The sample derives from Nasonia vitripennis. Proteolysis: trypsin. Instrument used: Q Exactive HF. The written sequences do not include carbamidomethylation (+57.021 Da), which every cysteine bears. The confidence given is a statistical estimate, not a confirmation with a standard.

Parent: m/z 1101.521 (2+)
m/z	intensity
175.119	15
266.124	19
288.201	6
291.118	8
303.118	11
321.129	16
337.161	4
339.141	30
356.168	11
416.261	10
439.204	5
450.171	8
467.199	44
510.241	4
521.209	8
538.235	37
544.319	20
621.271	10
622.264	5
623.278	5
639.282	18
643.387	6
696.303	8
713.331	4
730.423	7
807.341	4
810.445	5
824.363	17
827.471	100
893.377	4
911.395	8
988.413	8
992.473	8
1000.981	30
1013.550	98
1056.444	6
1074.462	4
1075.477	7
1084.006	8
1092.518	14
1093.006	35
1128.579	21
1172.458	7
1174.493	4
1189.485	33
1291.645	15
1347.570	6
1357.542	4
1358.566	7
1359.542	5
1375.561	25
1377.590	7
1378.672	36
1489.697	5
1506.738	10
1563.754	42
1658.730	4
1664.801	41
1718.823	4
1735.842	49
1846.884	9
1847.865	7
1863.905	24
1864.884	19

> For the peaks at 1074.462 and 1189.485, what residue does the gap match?
Here the gap is 115.023, a match for aspartate (D) with its residue mass of 115.027.

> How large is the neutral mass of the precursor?
M = (m/z − 1.00728) × 2 = 2201.027 Da.

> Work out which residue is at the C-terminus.
R, that is, arginine.

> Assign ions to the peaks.
y_1 +R 175.119, y_2 +I 288.201, y_3 +Q 416.261, y_4 +Q 544.319, y_5 +V 643.387, y_6 +S 730.423, y_7 +P 827.471, y_8 +W 1013.550, y_9 +D 1128.579, y_10 +Y 1291.645, y_11 +S 1378.672, y_12 +Q 1506.738, y_13 +G 1563.754, y_14 +T 1664.801, y_15 +A 1735.842, y_16 +Q 1863.905, y_17^2 +H 1000.981, b_3 +NSH 339.141, b_4 +Q 467.199, b_5 +A 538.235, b_6 +T 639.282, b_7 +G 696.303, b_8 +Q 824.363, b_9 +S 911.395, b_10 +Y 1074.462, b_11 +D 1189.485, b_12 +W 1375.561, b_15 +PSV 1658.730, y_7-17 810.445, y_12-17 1489.697, y_15-17 1718.823, y_16-17 1846.884, y_17-17^2 992.473, b_3-18 321.129, b_4-17 450.171, b_5-17 521.209, b_6-18 621.271, b_8-17 807.341, b_9-18 893.377, b_10-18 1056.444, b_11-17 1172.458, b_12-18 1357.542, a_4 439.204, a_5 510.241, a_12 1347.570, precursor-18^2 1092.518, precursor-17^2 1093.006, int HQ 266.124, int HQA 337.161

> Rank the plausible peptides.
* NSHQATGQSYDWPSVQQIR	99%

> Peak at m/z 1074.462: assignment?
The ion b_10 accounts for m/z 1074.462: the first 10 residues (NSHQATGQSY), charge 1+.

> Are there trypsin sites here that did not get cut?
Zero missed sites.

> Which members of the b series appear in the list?
b3, b4, b5, b6, b7, b8, b9, b10, b11, b12 and b15.

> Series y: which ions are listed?
y1, y2, y3, y4, y5, y6, y7, y8, y9, y10, y11, y12, y13, y14, y15, y16 and y17.